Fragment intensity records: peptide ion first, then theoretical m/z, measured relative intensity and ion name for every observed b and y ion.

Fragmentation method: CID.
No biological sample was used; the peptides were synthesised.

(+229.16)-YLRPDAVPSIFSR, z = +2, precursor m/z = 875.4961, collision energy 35
262.151 = 0.02 "y2" / 393.234 = 0.32 "b1" / 409.219 = 0.09 "y3" / 438.751 = 0.02 "y8(2+)" / 473.271 = 0.07 "b6(2+)" /
506.318 = 0.28 "b2" / 522.303 = 0.12 "y4" / 544.790 = 0.04 "y10(2+)" / 571.332 = 0.16 "b8(2+)" / 609.336 = 0.05 "y5" /
614.848 = 0.18 "b9(2+)" / 622.841 = 0.09 "y11(2+)" / 662.419 = 0.82 "b3" / 671.390 = 0.37 "b10(2+)" / 679.383 = 0.07 "y12(2+)" /
706.388 = 0.44 "y6" / 744.924 = 0.42 "b11(2+)" / 759.471 = 0.09 "b4" / 788.440 = 0.46 "b12(2+)" / 805.457 = 0.21 "y7" /
876.494 = 0.12 "y8" / 945.536 = 0.26 "b6" / 991.521 = 0.05 "y9" / 1044.604 = 0.46 "b7" / 1088.573 = 1.00 "y10" /
1228.689 = 0.11 "b9" / 1244.675 = 0.02 "y11" / 1341.773 = 0.14 "b10" / 1357.759 = 0.04 "y12" / 1488.841 = 0.09 "b11" /
1575.873 = 0.11 "b12"

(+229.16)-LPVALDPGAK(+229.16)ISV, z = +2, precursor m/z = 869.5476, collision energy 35
343.254 = 0.17 "b1" / 440.307 = 0.01 "b2" / 539.375 = 0.05 "b3" / 610.413 = 0.07 "b4" / 675.460 = 0.03 "y4" /
698.424 = 0.06 "y12(2+)" / 710.950 = 0.10 "b10(2+)" / 723.497 = 0.08 "b5" / 746.497 = 0.02 "y5" / 767.492 = 0.13 "b11(2+)" /
803.519 = 0.02 "y6" / 811.008 = 0.09 "b12(2+)" / 838.524 = 0.75 "b6" / 900.572 = 1.00 "y7" / 1015.599 = 0.08 "y8" /
1063.635 = 0.01 "b9" / 1128.683 = 0.04 "y9" / 1199.720 = 0.04 "y10" / 1395.841 = 0.28 "y12"

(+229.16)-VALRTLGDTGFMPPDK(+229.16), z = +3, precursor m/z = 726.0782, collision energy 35
294.681 = 0.05 "y3(2+)" / 329.239 = 0.04 "b1" / 335.234 = 0.02 "b4(2+)" / 343.208 = 0.27 "y4(2+)" / 376.276 = 0.46 "y1" /
385.758 = 0.02 "b5(2+)" / 400.276 = 0.03 "b2" / 408.728 = 0.02 "y5(2+)" / 442.300 = 0.02 "b6(2+)" / 470.811 = 0.02 "b7(2+)" /
491.303 = 0.11 "y2" / 510.773 = 0.02 "y7(2+)" / 513.360 = 0.04 "b3" / 528.324 = 1.00 "b8(2+)" / 561.297 = 0.01 "y8(2+)" /
578.848 = 0.03 "b9(2+)" / 588.355 = 0.29 "y3" / 607.359 = 0.18 "b10(2+)" / 618.810 = 0.01 "y9(2+)" / 647.321 = 0.02 "y10(2+)" /
669.461 = 0.05 "b4" / 680.893 = 0.45 "b11(2+)" / 685.408 = 0.79 "y4" / 746.413 = 0.81 "b12(2+)" / 754.387 = 0.02 "y12(2+)" /
770.509 = 0.02 "b5" / 794.940 = 0.11 "b13(2+)" / 816.449 = 0.10 "y5" / 832.437 = 0.02 "y13(2+)" / 843.466 = 0.02 "b14(2+)" /
883.593 = 0.02 "b6" / 888.979 = 0.02 "y14(2+)" / 900.979 = 0.47 "b15(2+)" / 924.498 = 0.10 "y15(2+)" / 940.614 = 0.02 "b7" /
963.517 = 0.02 "y6" / 1020.539 = 0.02 "y7" / 1055.641 = 0.05 "b8" / 1121.586 = 0.22 "y8" / 1156.689 = 0.01 "b9" /
1213.710 = 0.04 "b10" / 1293.635 = 0.04 "y10" / 1360.779 = 0.07 "b11" / 1491.819 = 0.16 "b12"

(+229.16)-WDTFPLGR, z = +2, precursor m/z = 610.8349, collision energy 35
175.119 = 0.02 "y1" / 232.140 = 0.01 "y2" / 416.250 = 0.12 "b1" / 442.277 = 0.12 "y4" / 531.276 = 0.95 "b2" /
589.346 = 0.13 "y5" / 632.324 = 0.10 "b3" / 690.393 = 1.00 "y6" / 779.393 = 0.41 "b4" / 805.420 = 0.28 "y7" /
876.445 = 0.03 "b5" / 989.529 = 0.15 "b6" / 1046.551 = 0.12 "b7"

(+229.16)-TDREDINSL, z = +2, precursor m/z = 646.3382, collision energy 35
219.134 = 0.02 "y2" / 331.218 = 0.02 "b1" / 366.198 = 0.06 "b4(2+)" / 423.711 = 1.00 "b5(2+)" / 446.245 = 0.26 "b2" /
480.253 = 0.09 "b6(2+)" / 537.275 = 0.24 "b7(2+)" / 580.791 = 0.21 "b8(2+)" / 602.346 = 0.02 "b3" / 731.389 = 0.02 "b4" /
846.432 = 0.30 "y7" / 959.500 = 0.04 "b6" / 961.458 = 0.03 "y8" / 1073.542 = 0.04 "b7"

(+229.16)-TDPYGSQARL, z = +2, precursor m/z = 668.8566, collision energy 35
287.669 = 0.02 "y5(2+)" / 331.218 = 0.04 "b1" / 446.245 = 0.86 "b2" / 543.298 = 0.02 "b3" / 574.331 = 0.02 "y5" /
603.309 = 0.11 "b9(2+)" / 631.352 = 0.08 "y6" / 706.361 = 0.04 "b4" / 763.382 = 0.02 "b5" / 850.414 = 0.02 "b6" /
891.468 = 1.00 "y8" / 978.473 = 0.02 "b7" / 1006.495 = 0.03 "y9" / 1049.510 = 0.02 "b8"

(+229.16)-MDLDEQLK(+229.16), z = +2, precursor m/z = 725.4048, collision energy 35
361.211 = 0.10 "b1" / 376.276 = 0.24 "y1" / 476.238 = 0.71 "b2" / 489.360 = 0.15 "y2" / 589.322 = 0.11 "b3" /
617.418 = 0.23 "y3" / 704.349 = 1.00 "b4" / 746.461 = 0.83 "y4" / 833.391 = 0.24 "b5" / 861.488 = 0.20 "y5" /
961.450 = 0.22 "b6" / 974.572 = 0.67 "y6" / 1074.534 = 0.25 "b7" / 1089.599 = 0.24 "y7"

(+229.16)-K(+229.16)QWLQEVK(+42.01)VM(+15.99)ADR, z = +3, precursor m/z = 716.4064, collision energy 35
290.146 = 0.01 "y2" / 294.218 = 0.05 "b1(2+)" / 358.247 = 0.17 "b2(2+)" / 361.183 = 0.05 "y3" / 438.734 = 0.02 "y7(2+)" /
451.287 = 0.26 "b3(2+)" / 508.218 = 0.45 "y4" / 567.285 = 0.02 "y9(2+)" / 571.858 = 0.30 "b5(2+)" / 587.428 = 0.08 "b1" /
607.287 = 0.08 "y5" / 623.827 = 0.04 "y10(2+)" / 636.379 = 1.00 "b6(2+)" / 685.913 = 0.31 "b7(2+)" / 770.966 = 1.00 "b8(2+)" /
777.392 = 0.13 "y6" / 780.896 = 0.02 "y12(2+)" / 820.500 = 0.51 "b9(2+)" / 876.461 = 0.13 "y7" / 894.018 = 0.10 "b10(2+)" /
901.566 = 0.05 "b3" / 929.537 = 0.05 "b11(2+)" / 987.050 = 0.50 "b12(2+)" / 1005.503 = 0.09 "y8" / 1014.650 = 0.08 "b4" /
1133.562 = 0.10 "y9" / 1142.709 = 0.03 "b5" / 1246.646 = 0.03 "y10" / 1271.751 = 0.03 "b6" / 1370.820 = 0.04 "b7"

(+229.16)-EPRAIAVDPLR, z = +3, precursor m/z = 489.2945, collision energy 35
175.119 = 0.04 "y1" / 306.687 = 0.02 "b3(2+)" / 359.213 = 0.20 "b1" / 385.256 = 0.55 "y3" / 505.809 = 0.02 "y9(2+)" /
541.314 = 1.00 "b8(2+)" / 554.335 = 0.23 "y10(2+)" / 589.840 = 0.03 "b9(2+)" / 599.351 = 0.01 "y5" / 646.382 = 0.07 "b10(2+)" /
670.388 = 0.01 "y6"

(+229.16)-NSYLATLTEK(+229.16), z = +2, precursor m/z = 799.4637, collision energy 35
376.276 = 0.43 "y1" / 505.318 = 1.00 "y2" / 627.861 = 0.02 "y9(2+)" / 707.393 = 0.01 "b4" / 719.450 = 0.34 "y4" /
778.430 = 0.06 "b5" / 879.477 = 0.14 "b6" / 1004.619 = 0.03 "y7" / 1093.609 = 0.17 "b8" / 1222.652 = 0.21 "b9" /
1254.714 = 0.04 "y9"

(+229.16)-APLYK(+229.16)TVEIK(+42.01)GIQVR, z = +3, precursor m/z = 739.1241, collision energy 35
274.187 = 0.01 "y2" / 301.207 = 0.11 "b1" / 402.246 = 0.02 "y3" / 511.344 = 0.02 "b3" / 516.336 = 0.08 "b5(2+)" /
566.860 = 0.13 "b6(2+)" / 572.352 = 0.11 "y5" / 616.394 = 0.17 "b7(2+)" / 674.407 = 0.02 "b4" / 680.916 = 0.37 "b8(2+)" /
742.457 = 0.01 "y6" / 771.482 = 0.05 "y11(2+)" / 822.510 = 0.19 "b10(2+)" / 851.021 = 0.21 "b11(2+)" / 853.014 = 0.07 "y12(2+)" /
855.541 = 0.16 "y7" / 907.563 = 0.06 "b12(2+)" / 909.556 = 0.01 "y13(2+)" / 958.083 = 1.00 "y14(2+)" / 971.593 = 0.14 "b13(2+)" /
984.584 = 0.16 "y8" / 1021.127 = 0.09 "b14(2+)" / 1031.665 = 0.30 "b5" / 1083.652 = 0.05 "y9" / 1184.700 = 0.06 "y10"

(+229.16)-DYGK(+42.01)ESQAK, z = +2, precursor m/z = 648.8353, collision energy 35
217.124 = 0.01 "y4(2+)" / 218.150 = 0.12 "y2" / 281.645 = 0.02 "y5(2+)" / 345.197 = 0.29 "b1" / 346.208 = 0.08 "y3" /
368.197 = 0.23 "b4(2+)" / 432.719 = 0.11 "b5(2+)" / 433.241 = 0.65 "y4" / 476.235 = 0.21 "b6(2+)" / 476.740 = 0.08 "y8(2+)" /
508.260 = 0.14 "b2" / 540.264 = 0.09 "b7(2+)" / 562.283 = 0.13 "y5" / 565.282 = 0.12 "b3" / 575.783 = 0.42 "b8(2+)" /
732.389 = 0.03 "y6" / 735.387 = 0.56 "b4" / 789.410 = 0.08 "y7" / 864.430 = 1.00 "b5" / 951.462 = 0.23 "b6" /
952.473 = 0.37 "y8" / 1079.521 = 0.35 "b7" / 1150.558 = 0.45 "b8"